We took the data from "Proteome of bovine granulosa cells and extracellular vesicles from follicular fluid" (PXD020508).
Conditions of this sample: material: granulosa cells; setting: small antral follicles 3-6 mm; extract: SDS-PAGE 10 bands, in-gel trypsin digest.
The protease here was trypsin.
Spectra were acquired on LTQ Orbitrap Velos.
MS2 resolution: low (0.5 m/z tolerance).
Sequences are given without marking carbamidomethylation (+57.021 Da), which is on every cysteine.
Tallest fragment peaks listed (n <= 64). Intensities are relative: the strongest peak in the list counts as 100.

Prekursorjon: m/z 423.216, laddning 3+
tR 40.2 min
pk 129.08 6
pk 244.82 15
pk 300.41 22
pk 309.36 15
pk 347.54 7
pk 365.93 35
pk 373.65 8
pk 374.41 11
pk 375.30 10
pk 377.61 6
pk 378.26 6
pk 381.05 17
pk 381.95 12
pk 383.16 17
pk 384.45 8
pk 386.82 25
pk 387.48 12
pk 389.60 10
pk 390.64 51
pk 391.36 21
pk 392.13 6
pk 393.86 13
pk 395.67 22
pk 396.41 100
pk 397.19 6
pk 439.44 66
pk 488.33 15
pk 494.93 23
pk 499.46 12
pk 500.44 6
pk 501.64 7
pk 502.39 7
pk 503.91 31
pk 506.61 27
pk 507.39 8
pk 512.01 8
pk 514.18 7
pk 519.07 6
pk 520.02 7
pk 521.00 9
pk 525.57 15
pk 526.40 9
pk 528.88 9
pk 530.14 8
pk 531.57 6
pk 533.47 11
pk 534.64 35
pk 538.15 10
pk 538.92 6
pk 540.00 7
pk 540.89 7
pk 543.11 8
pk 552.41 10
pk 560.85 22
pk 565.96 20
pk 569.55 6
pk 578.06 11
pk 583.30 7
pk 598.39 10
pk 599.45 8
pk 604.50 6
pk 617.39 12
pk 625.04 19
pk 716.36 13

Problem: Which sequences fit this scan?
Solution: M[Oxidation]NEFLENVKK, high, 99%

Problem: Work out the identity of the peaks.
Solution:
y4	488.33
y5	617.39
y5++	309.36
y6++	365.93
y7++	439.44
y8++	503.91
y9++	560.85
b4	538.15
b6++	390.64
y3 or y9+++	374.41

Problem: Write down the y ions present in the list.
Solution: y4, y5, y6, y7, y8 and y9.